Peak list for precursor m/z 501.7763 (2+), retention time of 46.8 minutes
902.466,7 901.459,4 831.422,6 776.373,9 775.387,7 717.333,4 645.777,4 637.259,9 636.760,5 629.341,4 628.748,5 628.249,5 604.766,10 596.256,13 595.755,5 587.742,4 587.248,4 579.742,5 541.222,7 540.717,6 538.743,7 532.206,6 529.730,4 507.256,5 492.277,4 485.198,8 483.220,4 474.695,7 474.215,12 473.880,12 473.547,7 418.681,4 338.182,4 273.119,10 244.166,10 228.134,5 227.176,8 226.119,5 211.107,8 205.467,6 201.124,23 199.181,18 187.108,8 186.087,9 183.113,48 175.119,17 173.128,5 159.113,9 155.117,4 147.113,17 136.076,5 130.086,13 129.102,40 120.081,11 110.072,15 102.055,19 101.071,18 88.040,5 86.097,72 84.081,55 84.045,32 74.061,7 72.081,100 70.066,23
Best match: ILM[+15.9949]HTFPK [98%]
Modified residues: oxidation on M3
Chemical formula: C47H75N11O11S
Calculated mass: 1001.5368 Da
Precursor mass error: +1.2 ppm
Bond coverage: 5 of 7
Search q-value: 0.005
Source protein: Nucleolar complex protein 3 homolog (NOC3L, Q8WTT2)
Position in protein: 651-658
Species: Homo sapiens
Assignments:
902.466,7 [?] 901.459,4 [?] 831.422,6 [?] 776.373,9 [y6] 775.387,7 [?] 717.333,4 [?] 645.777,4 [?] 637.259,9 [?] 636.760,5 [?] 629.341,4 [y5] 628.748,5 [?] 628.249,5 [?] 604.766,10 [?] 596.256,13 [?] 595.755,5 [?] 587.742,4 [?] 587.248,4 [?] 579.742,5 [?] 541.222,7 [?] 540.717,6 [?] 538.743,7 [?] 532.206,6 [?] 529.730,4 [?] 507.256,5 [?] 492.277,4 [y4] 485.198,8 [?] 483.220,4 [?] 474.695,7 [?] 474.215,12 [?] 473.880,12 [?] 473.547,7 [?] 418.681,4 [?] 338.182,4 [?] 273.119,10 [?] 244.166,10 [y2] 228.134,5 [?] 227.176,8 [b2] 226.119,5 [?] 211.107,8 [?] 205.467,6 [?] 201.124,23 [?] 199.181,18 [a2] 187.108,8 [?] 186.087,9 [?] 183.113,48 [?] 175.119,17 [?] 173.128,5 [?] 159.113,9 [?] 155.117,4 [?] 147.113,17 [y1] 136.076,5 [?] 130.086,13 [y1-17] 129.102,40 [y1-18] 120.081,11 [Imm-F] 110.072,15 [Imm-H] 102.055,19 [?] 101.071,18 [?] 88.040,5 [?] 86.097,72 [Imm-L/I] 84.081,55 [Imm-K-17] 84.045,32 [?] 74.061,7 [Imm-T] 72.081,100 [?] 70.066,23 [Imm-P]

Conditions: Derived from Homo sapiens. Experimental condition: material: anti-Flag immunoprecipitate from whole-cell lysate; extract: Flag affinity pull-down, SDS-PAGE gel bands. Proteolytic enzyme: trypsin. Spectra from Q Exactive HF, fragmentation method HCD.